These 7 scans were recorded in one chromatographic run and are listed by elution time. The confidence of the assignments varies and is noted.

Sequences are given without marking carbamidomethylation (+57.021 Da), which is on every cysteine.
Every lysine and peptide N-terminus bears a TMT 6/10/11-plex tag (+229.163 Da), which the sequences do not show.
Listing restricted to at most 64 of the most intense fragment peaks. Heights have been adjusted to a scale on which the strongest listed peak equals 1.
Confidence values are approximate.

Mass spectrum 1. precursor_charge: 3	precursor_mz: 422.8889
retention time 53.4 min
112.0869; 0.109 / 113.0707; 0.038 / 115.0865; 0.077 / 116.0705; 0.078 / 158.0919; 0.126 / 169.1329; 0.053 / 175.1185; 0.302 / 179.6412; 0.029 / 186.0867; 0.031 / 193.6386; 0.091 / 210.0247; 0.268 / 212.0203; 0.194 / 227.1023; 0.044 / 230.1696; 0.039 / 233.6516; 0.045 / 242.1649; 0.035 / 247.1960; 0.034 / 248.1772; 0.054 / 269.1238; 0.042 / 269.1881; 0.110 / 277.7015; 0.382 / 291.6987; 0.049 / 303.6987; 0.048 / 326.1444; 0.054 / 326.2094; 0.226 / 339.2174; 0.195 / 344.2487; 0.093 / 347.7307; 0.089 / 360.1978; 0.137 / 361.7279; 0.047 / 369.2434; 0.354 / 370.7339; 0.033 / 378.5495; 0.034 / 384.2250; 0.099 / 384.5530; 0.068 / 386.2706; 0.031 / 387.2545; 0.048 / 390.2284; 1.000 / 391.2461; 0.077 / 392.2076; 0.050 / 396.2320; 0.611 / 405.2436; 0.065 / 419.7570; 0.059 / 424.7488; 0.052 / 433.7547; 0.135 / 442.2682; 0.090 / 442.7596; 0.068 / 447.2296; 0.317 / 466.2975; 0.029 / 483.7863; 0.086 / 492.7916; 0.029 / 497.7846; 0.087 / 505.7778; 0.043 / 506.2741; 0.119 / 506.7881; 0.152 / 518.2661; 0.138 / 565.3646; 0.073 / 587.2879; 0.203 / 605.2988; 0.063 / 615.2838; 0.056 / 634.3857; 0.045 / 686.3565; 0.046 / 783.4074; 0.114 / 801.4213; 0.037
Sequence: RPVS(ph)ASGQR, probability 99%
Error: +0.3 ppm
Explained intensity: 46%
Peaks accounted for:
175.1185 → y1
360.1978 → y3
447.2296 → y4
518.2661 → y5
386.2706 → b1
193.6386 → b1^2+
242.1649 → b2^2+
291.6987 → b3^2+
158.0919 → y1-NH3
587.2879 → y6-H3PO4
686.3565 → y7-H3PO4
783.4074 → y8-H3PO4
392.2076 → y8-H3PO4^2+
466.2975 → b2-NH3
233.6516 → b2-NH3^2+
565.3646 → b3-NH3
326.2094 → b4-H3PO4^2+
361.7279 → b5-H3PO4^2+
405.2436 → b6-H3PO4^2+
433.7547 → b7-H3PO4^2+
497.7846 → b8-H3PO4^2+
390.2284 → precursor-H3PO4^3+
186.0867 → int(GQ)
112.0869 → immonium R-NH3
230.1696 → whole tag

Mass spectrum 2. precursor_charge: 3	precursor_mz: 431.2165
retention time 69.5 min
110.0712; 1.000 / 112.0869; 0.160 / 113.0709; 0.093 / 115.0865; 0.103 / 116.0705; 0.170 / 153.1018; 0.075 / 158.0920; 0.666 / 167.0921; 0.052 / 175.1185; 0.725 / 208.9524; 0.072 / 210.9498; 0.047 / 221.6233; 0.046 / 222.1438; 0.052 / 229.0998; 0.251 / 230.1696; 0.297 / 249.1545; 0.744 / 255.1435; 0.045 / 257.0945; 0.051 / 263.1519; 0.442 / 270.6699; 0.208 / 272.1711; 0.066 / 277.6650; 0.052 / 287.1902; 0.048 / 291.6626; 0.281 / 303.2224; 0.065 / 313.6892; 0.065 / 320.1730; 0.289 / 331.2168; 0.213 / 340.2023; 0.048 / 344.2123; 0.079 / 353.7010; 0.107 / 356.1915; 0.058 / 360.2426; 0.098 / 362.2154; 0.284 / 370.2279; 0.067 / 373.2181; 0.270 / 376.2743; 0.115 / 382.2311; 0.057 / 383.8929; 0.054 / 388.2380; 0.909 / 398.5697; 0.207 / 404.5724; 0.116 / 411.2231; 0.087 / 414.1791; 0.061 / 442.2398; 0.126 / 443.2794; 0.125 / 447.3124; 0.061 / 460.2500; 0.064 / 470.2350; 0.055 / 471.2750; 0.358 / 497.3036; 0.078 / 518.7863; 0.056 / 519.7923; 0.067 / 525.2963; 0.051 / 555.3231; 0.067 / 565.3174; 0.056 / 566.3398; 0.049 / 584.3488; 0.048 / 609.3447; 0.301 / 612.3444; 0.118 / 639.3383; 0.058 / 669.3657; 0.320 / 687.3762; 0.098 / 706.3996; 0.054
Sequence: TGHGGLS(ph)PTR, probability 98%
Error: -0.6 ppm
Explained intensity: 58%
Protein match: Uncharacterized protein (CHLRE_01g040600v5, A0A2K3E7E5)
Peaks accounted for:
175.1185 → y1
373.2181 → y3
331.2168 → b1
388.2380 → b2
525.2963 → b3
263.1519 → b3^2+
291.6626 → b4^2+
639.3383 → b5
320.1730 → b5^2+
158.0920 → y1-NH3
356.1915 → y3-NH3
442.2398 → y4-H3PO4
221.6233 → y4-H3PO4^2+
555.3231 → y5-H3PO4
612.3444 → y6-H3PO4
669.3657 → y7-H3PO4
370.2279 → b2-H2O
411.2231 → b7-H3PO4^2+
303.2224 → a1
360.2426 → a2
497.3036 → a3
110.0712 → immonium H
112.0869 → immonium R-NH3
230.1696 → whole tag

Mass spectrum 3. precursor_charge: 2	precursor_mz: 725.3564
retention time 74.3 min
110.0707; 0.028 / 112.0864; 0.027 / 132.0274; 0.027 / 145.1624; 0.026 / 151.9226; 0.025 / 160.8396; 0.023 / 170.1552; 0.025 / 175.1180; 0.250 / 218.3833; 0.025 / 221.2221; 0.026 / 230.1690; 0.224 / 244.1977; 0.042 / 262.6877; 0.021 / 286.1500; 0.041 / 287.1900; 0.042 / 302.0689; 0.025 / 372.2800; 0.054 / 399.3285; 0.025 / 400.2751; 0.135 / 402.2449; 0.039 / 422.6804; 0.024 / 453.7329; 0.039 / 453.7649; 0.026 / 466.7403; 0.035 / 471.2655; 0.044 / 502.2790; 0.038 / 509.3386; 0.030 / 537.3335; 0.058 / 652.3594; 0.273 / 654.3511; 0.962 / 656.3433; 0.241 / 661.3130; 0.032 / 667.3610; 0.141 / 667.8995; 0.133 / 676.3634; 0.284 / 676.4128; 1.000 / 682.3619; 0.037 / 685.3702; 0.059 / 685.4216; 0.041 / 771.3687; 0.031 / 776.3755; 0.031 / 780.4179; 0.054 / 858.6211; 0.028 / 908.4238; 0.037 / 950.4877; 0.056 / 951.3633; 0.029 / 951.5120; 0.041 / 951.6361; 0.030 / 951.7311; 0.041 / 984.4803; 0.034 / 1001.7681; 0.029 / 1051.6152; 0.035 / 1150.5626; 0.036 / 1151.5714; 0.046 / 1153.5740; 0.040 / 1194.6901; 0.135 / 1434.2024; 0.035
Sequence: GLHDQTS(ph)VQR, probability 95%
Error: +0.4 ppm
Explained intensity: 30%
Protein match: Protein kinase domain-containing protein (CHLRE_01g002550v5, A0A2K3E4T2)
Peaks accounted for:
175.1180 → y1
402.2449 → y3
287.1900 → b1
400.2751 → b2
537.3335 → b3
652.3594 → b4
780.4179 → b5
286.1500 → y2-NH3
471.2655 → y4-H3PO4
950.4877 → b7-H3PO4
372.2800 → a2
509.3386 → a3
676.3634 → precursor-H3PO4^2+
110.0707 → immonium H
112.0864 → immonium R-NH3
230.1690 → whole tag

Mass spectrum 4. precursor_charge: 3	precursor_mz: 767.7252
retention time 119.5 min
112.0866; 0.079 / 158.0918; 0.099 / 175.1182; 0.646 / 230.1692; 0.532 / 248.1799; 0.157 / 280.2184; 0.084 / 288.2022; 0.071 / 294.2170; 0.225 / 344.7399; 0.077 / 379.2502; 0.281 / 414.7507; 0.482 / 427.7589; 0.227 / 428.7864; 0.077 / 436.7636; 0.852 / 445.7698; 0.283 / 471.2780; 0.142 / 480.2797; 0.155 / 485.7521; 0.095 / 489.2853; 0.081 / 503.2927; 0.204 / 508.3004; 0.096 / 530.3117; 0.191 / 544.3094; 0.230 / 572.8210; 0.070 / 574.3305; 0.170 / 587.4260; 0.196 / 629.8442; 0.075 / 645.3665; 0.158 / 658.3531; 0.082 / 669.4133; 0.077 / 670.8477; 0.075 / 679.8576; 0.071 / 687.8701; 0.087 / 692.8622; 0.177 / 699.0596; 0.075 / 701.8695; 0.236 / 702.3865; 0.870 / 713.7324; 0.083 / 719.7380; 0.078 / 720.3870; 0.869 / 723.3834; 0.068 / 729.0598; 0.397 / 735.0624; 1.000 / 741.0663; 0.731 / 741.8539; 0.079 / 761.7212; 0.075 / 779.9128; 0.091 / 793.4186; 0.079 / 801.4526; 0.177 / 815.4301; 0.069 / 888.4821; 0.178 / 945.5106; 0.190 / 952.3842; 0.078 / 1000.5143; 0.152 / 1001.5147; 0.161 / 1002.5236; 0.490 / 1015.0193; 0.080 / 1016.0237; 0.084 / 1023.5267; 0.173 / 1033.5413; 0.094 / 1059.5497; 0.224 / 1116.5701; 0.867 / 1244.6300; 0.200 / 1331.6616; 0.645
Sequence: KTS(ph)DSQGGGGSVGAAGASLR, probability 90% or KT(ph)SDSQGGGGSVGAAGASLR, probability 5%
Error: +0.4 ppm
Explained intensity: 64%
Protein match: EF-hand domain-containing protein (CHLRE_16g652400v5, A0A2K3CSY2)
Peaks accounted for under the best match:
175.1182 → y1
288.2022 → y2
503.2927 → y5
574.3305 → y6
645.3665 → y7
702.3865 → y8
801.4526 → y9
888.4821 → y10
945.5106 → y11
1002.5236 → y12
1059.5497 → y13
1116.5701 → y14
1244.6300 → y15
1331.6616 → y16
587.4260 → b1
294.2170 → b1^2+
344.7399 → b2^2+
485.7521 → b4^2+
158.0918 → y1-NH3
379.2502 → b3-H3PO4^2+
436.7636 → b4-H3PO4^2+
480.2797 → b5-H3PO4^2+
544.3094 → b6-H3PO4^2+
572.8210 → b7-H3PO4^2+
629.8442 → b9-H3PO4^2+
658.3531 → b10-H3PO4^2+
701.8695 → b11-H3PO4^2+
741.8539 → b11-H2O^2+
779.9128 → b13-H3PO4^2+
815.4301 → b14-H3PO4^2+
735.0624 → precursor-H3PO4^3+
761.7212 → precursor-H2O^3+
112.0866 → immonium R-NH3
230.1692 → whole tag

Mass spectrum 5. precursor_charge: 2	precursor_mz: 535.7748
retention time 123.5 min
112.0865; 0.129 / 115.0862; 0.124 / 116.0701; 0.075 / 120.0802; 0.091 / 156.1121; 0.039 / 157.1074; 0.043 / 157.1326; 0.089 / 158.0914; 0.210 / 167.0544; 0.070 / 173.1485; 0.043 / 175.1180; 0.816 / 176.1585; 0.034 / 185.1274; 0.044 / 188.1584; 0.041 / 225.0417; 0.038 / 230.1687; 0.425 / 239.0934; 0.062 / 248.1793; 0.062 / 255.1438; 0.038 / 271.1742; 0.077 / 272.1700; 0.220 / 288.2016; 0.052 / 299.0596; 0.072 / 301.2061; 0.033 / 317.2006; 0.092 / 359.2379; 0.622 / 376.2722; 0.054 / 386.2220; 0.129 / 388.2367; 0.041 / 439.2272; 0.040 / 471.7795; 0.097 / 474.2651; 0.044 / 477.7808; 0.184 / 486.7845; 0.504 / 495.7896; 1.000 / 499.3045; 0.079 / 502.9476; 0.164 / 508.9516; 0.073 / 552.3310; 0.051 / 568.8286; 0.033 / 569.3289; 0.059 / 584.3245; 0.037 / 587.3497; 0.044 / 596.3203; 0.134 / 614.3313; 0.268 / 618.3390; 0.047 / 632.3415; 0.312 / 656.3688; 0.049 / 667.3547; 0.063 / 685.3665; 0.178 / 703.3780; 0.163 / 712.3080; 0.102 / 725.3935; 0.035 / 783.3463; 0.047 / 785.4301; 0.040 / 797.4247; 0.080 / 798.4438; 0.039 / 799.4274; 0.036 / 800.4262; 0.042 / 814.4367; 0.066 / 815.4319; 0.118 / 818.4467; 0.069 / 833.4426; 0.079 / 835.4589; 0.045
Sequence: SS(ph)IDAIR, probability 99%
Error: -2.0 ppm
Explained intensity: 49%
Peaks accounted for:
175.1180 → y1
288.2016 → y2
359.2379 → y3
474.2651 → y4
587.3497 → y5
317.2006 → b1
712.3080 → b4
783.3463 → b5
157.1074 → y1-H2O
158.0914 → y1-NH3
271.1742 → y2-NH3
656.3688 → y6-H3PO4
386.2220 → b2-H3PO4
499.3045 → b3-H3PO4
614.3313 → b4-H3PO4
685.3665 → b5-H3PO4
486.7845 → precursor-H3PO4^2+
157.1326 → int(AI-CO)
185.1274 → int(AI)
112.0865 → immonium R-NH3
230.1687 → whole tag

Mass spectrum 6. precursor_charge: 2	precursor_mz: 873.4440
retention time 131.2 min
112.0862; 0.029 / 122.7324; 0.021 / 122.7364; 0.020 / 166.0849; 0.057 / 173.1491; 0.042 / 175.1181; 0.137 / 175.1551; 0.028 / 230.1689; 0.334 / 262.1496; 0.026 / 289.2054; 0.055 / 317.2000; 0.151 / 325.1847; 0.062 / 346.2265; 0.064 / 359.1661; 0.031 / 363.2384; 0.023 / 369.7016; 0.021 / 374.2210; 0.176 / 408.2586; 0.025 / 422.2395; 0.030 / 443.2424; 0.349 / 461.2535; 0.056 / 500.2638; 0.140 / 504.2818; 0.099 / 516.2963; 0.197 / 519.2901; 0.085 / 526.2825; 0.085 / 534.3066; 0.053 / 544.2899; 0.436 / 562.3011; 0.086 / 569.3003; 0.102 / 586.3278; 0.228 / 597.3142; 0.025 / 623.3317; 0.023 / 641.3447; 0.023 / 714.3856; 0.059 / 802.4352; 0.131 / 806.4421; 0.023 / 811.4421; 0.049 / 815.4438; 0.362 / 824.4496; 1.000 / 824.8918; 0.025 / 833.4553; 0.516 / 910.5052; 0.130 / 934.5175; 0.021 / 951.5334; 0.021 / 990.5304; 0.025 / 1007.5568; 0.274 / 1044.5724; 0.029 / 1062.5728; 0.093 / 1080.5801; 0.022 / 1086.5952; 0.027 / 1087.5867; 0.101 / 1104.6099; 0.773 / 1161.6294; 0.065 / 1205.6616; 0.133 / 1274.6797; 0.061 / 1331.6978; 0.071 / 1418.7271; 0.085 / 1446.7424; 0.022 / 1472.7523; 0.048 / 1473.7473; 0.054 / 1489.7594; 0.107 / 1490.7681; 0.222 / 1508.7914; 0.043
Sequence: SGST(ph)PPPVQPLNSR, probability 70% or SGS(ph)TPPPVQPLNSR, probability 30%
Protein match: Cilia- and flagella-associated protein 418 (CHLRE_17g722400v5, A0A2K3CQE3)
Peaks accounted for under the best match:
175.1181 → y1
262.1496 → y2
586.3278 → y5
714.3856 → y6
910.5052 → y8
1007.5568 → y9
504.2818 → y9^2+
1104.6099 → y10
317.2000 → b1
374.2210 → b2
461.2535 → b3
359.1661 → y3-NH3
569.3003 → y5-NH3
990.5304 → y9-NH3
1086.5952 → y10-H2O
1087.5867 → y10-NH3
1274.6797 → y12-H3PO4
1331.6978 → y13-H3PO4
443.2424 → b3-H2O
544.2899 → b4-H3PO4
641.3447 → b5-H3PO4
934.5175 → b8-H3PO4
1062.5728 → b9-H3PO4
289.2054 → a1
346.2265 → a2
824.4496 → precursor-H3PO4^2+
325.1847 → int(PVQ)
422.2395 → int(PPVQ)
519.2901 → int(PPPVQ)
112.0862 → immonium R-NH3
230.1689 → whole tag

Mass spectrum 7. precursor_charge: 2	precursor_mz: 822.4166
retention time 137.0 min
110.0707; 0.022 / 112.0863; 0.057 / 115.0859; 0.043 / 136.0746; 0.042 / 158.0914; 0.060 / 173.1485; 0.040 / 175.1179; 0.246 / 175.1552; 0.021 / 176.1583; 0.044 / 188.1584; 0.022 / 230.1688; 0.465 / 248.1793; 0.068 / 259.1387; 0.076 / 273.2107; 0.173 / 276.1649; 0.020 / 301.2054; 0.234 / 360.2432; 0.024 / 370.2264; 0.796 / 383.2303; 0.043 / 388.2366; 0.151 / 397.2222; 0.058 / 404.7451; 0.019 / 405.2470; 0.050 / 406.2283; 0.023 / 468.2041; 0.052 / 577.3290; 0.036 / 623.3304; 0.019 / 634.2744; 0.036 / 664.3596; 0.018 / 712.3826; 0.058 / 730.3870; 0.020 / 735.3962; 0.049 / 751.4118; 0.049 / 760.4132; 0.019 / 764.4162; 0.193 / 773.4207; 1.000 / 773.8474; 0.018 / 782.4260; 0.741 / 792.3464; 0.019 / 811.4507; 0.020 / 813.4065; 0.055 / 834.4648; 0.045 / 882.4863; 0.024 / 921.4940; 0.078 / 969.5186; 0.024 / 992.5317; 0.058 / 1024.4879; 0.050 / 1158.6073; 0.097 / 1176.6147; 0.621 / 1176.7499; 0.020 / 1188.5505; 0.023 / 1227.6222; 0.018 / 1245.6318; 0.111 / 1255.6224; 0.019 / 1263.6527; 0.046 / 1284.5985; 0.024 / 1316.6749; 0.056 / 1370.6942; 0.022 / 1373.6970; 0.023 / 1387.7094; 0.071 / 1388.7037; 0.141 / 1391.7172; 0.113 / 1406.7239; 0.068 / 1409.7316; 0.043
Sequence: AS(ph)PSASVASSTLTR, probability 99%
Error: +3.4 ppm
Explained intensity: 65%
Peaks accounted for:
175.1179 → y1
276.1649 → y2
577.3290 → y5
664.3596 → y6
735.3962 → y7
834.4648 → y8
921.4940 → y9
992.5317 → y10
1176.6147 → y12
301.2054 → b1
468.2041 → b2
158.0914 → y1-NH3
259.1387 → y2-NH3
1158.6073 → y12-H2O
1245.6318 → y13-H3PO4
370.2264 → b2-H3PO4
634.2744 → b4-H2O
712.3826 → b6-H3PO4
792.3464 → b6-H2O
811.4507 → b7-H3PO4
882.4863 → b8-H3PO4
969.5186 → b9-H3PO4
273.2107 → a1
773.4207 → precursor-H3PO4^2+
813.4065 → precursor-H2O^2+
112.0863 → immonium R-NH3
230.1688 → whole tag

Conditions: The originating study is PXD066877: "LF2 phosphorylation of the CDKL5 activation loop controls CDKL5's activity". Source species: Chlamydomonas reinhardtii. The sample: method: TMT 6-plex, Q Exactive Plus. The digest was prepared with trypsin. Fragmentation: HCD.